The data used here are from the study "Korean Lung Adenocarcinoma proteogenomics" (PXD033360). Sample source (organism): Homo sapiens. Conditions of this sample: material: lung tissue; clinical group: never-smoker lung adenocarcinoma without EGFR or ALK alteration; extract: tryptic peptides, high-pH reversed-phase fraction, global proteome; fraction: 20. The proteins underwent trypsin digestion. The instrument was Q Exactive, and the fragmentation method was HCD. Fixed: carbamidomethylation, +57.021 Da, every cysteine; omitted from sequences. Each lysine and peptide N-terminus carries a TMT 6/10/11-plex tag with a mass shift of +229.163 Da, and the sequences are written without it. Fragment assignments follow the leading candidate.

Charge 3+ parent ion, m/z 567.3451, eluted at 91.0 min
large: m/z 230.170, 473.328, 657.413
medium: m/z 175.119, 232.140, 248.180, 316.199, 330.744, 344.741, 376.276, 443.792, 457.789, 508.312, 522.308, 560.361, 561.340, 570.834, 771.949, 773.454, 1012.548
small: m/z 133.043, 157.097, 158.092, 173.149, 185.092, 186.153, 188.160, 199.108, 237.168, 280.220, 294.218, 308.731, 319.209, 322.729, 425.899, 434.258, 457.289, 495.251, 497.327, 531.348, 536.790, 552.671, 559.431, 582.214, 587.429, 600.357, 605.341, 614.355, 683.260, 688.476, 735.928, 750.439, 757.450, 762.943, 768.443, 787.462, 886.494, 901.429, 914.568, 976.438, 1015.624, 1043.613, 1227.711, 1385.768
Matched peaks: 157.097 -> PS-CO internal; 185.092 -> PS internal; 199.108 -> TP internal; 230.170 -> intact tag; 237.168 -> y2++; 294.218 -> b1++; 344.741 -> b2++; 376.276 -> y1+; 457.789 -> b4++; 473.328 -> y2+; 522.308 -> b5++; 559.431 -> a1+; 560.361 -> y3+; 561.340 -> prec-H2O+++; 570.834 -> b6++; 587.429 -> b1+; 605.341 -> b7-H2O++; 614.355 -> b7++; 657.413 -> y4+; 688.476 -> b2+; 768.443 -> y5-H2O+; 914.568 -> b4+; 1012.548 -> y7+; 1015.624 -> a5+; 1043.613 -> b5+
Sequences that fit:
1) KTPEEPSPK: 0.99
Formula: C68[13C]12H133N14[15N]3O22; Monoisotopic mass: 1699.0125 Da; Intensity explained: 55%; Organism: Homo sapiens; Neutral mass: 1699.013 Da